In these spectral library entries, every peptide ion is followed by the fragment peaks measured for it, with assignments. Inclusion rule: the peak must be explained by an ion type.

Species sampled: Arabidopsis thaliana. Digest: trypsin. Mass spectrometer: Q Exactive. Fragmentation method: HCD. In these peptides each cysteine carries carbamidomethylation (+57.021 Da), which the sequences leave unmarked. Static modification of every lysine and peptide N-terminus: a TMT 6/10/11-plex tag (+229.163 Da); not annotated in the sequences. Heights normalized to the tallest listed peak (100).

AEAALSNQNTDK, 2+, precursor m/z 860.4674
230.170 / 100% [tag ion]; 273.211 / 12% [a1]; 301.208 / 16% [b1]; 376.275 / 87% [y1];
402.249 / 8% [a2]; 430.249 / 36% [b2]; 473.289 / 8% [a3]; 491.301 / 11% [y2];
501.288 / 35% [b3]; 544.327 / 8% [a4]; 572.323 / 48% [b4]; 592.348 / 11% [y3];
645.847 / 7% [y10++]; 657.411 / 6% [a5]; 685.408 / 31% [b5]; 706.394 / 16% [y4];
772.433 / 16% [b6]; 816.438 / 6% [y5-H2O]; 817.427 / 7% [y5-NH3]; 834.450 / 11% [y5];
851.458 / 24% [precursor-H2O++]; 851.956 / 47% [precursor-NH3++]; 868.458 / 5% [b7-H2O]; 886.468 / 11% [b7];
948.499 / 17% [y6]; 1014.543 / 18% [b8]; 1035.527 / 33% [y7]; 1128.575 / 7% [b9];
1130.595 / 5% [y8-H2O]; 1148.606 / 22% [y8]; 1219.634 / 10% [y9]; 1290.691 / 20% [y10];
1344.656 / 27% [b11]; 1419.719 / 11% [y11]
ID confidence: 99%

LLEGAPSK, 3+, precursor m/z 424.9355
102.054 / 2% [Imm-E]; 157.097 / 5% [internal PS-CO]; 185.092 / 3% [internal PS]; 230.170 / 39% [tag ion];
280.683 / 30% [y3++]; 315.259 / 14% [a1]; 343.253 / 40% [b1]; 376.275 / 47% [y1];
428.343 / 5% [a2]; 445.300 / 3% [y2-H2O]; 456.337 / 39% [b2]; 463.307 / 100% [y2];
542.345 / 3% [y3-H2O]; 557.386 / 7% [a3]; 560.359 / 45% [y3]; 585.380 / 39% [b3];
624.384 / 1% [b4-H2O]; 642.402 / 85% [b4]; 685.443 / 21% [a5]; 713.440 / 12% [b5]
ID confidence: 99%

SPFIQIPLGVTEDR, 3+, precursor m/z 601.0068
120.079 / 4% [Imm-F]; 175.118 / 22% [y1]; 183.149 / 22% [internal IP-CO]; 211.144 / 9% [internal IP];
230.169 / 6% [tag ion]; 242.149 / 4% [internal IQ]; 268.164 / 8% [internal PLG]; 290.144 / 8% [y2];
317.199 / 10% [b1]; 414.253 / 3% [b2]; 443.733 / 5% [y8++]; 486.271 / 6% [internal PFIQ];
503.212 / 3% [y4-NH3]; 520.234 / 6% [y4]; 533.327 / 8% [a3]; 561.323 / 75% [b3];
619.308 / 5% [y5]; 646.412 / 8% [a4]; 674.408 / 46% [b4]; 676.321 / 35% [y6];
774.471 / 8% [a5]; 789.406 / 16% [y7]; 802.466 / 60% [b5]; 868.444 / 4% [y8-H2O];
886.462 / 100% [y8]; 915.549 / 8% [b6]; 999.548 / 6% [y9]
ID confidence: 99%

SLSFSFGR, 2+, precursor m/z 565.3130
158.092 / 37% [y1-NH3]; 175.119 / 61% [y1]; 205.096 / 4% [internal FG]; 207.113 / 10% [internal SF-CO];
215.114 / 39% [y2-NH3]; 230.170 / 66% [tag ion]; 232.140 / 9% [y2]; 235.107 / 9% [internal SF];
289.207 / 14% [a1]; 317.201 / 37% [b1]; 362.180 / 23% [y3-NH3]; 379.210 / 9% [y3];
402.291 / 11% [a2]; 430.286 / 28% [b2]; 449.216 / 7% [y4-NH3]; 466.242 / 11% [y4];
499.308 / 11% [b3-H2O]; 517.318 / 56% [b3]; 556.309 / 42% [precursor-H2O++]; 613.309 / 11% [y5];
636.392 / 18% [a4]; 646.379 / 11% [b4-H2O]; 664.386 / 58% [b4]; 700.341 / 36% [y6];
723.424 / 16% [a5]; 733.407 / 35% [b5-H2O]; 751.419 / 100% [b5]; 813.424 / 35% [y7];
870.491 / 17% [a6]; 880.478 / 15% [b6-H2O]; 898.489 / 24% [b6]
ID confidence: 99%